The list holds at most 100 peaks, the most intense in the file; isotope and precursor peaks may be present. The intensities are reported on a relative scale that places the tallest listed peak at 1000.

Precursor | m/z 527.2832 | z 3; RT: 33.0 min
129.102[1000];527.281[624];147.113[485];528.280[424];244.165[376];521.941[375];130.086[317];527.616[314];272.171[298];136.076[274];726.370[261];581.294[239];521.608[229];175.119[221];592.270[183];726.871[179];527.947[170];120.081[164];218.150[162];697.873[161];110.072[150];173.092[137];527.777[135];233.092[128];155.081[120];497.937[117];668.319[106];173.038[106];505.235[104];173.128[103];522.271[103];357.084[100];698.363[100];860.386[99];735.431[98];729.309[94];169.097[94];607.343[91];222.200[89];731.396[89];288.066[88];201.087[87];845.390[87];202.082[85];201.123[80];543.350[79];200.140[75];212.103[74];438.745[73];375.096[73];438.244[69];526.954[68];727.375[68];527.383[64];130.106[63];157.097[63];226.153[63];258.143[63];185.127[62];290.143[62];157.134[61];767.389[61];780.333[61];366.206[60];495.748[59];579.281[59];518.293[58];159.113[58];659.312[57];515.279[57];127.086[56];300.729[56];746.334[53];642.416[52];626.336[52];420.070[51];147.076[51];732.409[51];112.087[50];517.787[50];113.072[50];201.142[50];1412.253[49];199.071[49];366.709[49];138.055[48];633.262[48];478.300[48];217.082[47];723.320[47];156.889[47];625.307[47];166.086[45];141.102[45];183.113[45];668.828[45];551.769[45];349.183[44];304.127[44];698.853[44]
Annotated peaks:
147.113 → y_1
218.150 → y_2
478.300 → y_4
607.343 → y_5
735.431 → y_6
697.873 → y_12 2+
726.370 → y_13 2+
659.312 → b_6
746.334 → b_7
845.390 → b_8
551.769 → b_10 2+
625.307 → b_11 2+
129.102 → y_1-H2O
130.086 → y_1-NH3
200.140 → y_2-H2O
201.123 → y_2-NH3
169.097 → b_2-NH3
729.309 → b_7-NH3
521.608 → precursor-NH3 3+
527.281 → precursor 3+
518.293 → int(KEFL)
120.081 → immonium F
130.106 → y_1-H2O isotope
521.941 → precursor-NH3 3+ isotope
522.271 → precursor-NH3 3+ 2nd isotope
527.616 → precursor 3+ isotope
527.947 → precursor 3+ 2nd isotope
726.871 → y_13 2+ isotope
727.375 → y_13 2+ 2nd isotope
Peptide: KGSEQESVKEFLAK (0.99)
Modified residues: none
Chemical formula: C69H114N18O24
Calculated mass: 1578.8253 Da
Error: +1.5 ppm
Matched intensity: 46%
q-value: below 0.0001
Taxon: Homo sapiens
Observed mass: 1578.828 Da
Order not shown by the fragments: S3-E6

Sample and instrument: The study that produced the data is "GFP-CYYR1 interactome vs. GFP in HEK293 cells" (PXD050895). The sample was sourced from Homo sapiens. The sample: strain: HEK293; material: cell lysate; extract: GFP-Trap affinity pull-down. The protein sample was treated with trypsin for digestion. Run on Q Exactive HF-X, fragmented with HCD.